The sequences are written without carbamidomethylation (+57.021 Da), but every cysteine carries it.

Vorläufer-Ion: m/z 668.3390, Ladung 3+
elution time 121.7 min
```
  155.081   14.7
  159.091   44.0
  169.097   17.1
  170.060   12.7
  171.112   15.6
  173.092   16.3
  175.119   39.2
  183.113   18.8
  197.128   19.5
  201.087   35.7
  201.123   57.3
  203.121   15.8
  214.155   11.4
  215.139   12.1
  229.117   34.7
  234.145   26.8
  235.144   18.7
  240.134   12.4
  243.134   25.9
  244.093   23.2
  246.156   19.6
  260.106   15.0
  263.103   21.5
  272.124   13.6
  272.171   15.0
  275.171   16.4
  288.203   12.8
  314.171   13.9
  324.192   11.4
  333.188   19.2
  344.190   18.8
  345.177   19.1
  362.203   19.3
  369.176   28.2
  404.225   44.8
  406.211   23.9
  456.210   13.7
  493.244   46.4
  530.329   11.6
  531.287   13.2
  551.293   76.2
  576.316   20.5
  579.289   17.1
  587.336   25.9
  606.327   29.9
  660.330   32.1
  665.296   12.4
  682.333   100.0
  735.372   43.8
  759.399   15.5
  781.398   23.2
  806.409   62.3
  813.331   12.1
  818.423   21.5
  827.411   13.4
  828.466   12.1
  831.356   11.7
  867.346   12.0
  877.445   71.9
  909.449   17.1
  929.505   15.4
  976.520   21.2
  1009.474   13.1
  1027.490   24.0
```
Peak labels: 877.445 y8; 806.409 y7; 201.123 a2; 493.244 y4; 735.372 y6; 229.117 b2; 606.327 y5; 369.176 PAAE internal; 234.145 y2; 1027.490 b10; 976.520 y9; 362.203 y3; 345.177 y3-NH3; 344.190 y3-H2O; 173.092 y3-NH3 2+; 314.171 AEL internal; 272.124 AAE internal; 827.411 b8; 1009.474 b10-H2O; 240.134 PAA internal; 324.192 b3-H2O
Leading candidate: EVIETSPAAEVAAELMQSK
Confidence: confident, 99%
Modifications: none
Chemical formula: C85H143N21O32S
Error: +1.1 ppm
Matched intensity: 38%
Taxon: Ruegeria pomeroyi
Order not shown by the fragments: E1-V2, I3-A8, A9-E10, S18-K19
Further peaks fit a co-eluting peptide: ATNGDEELFDQVMFATGR (3+), giving 175.119 y1; 333.188 y3; 404.225 y4; 551.293 y5; 682.333 y6; 781.398 y7

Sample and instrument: The study covers Alteromonas macleodii and Ruegeria pomeroyi DSS-3. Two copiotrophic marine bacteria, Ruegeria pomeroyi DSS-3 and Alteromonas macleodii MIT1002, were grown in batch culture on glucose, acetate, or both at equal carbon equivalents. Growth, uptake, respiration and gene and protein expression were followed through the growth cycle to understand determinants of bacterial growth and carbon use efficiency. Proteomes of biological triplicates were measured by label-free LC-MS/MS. Sample details: strain: DSS-3; material: cells; medium: acetate. Enzymatic digestion was performed using trypsin. Instrument of acquisition: Orbitrap Fusion.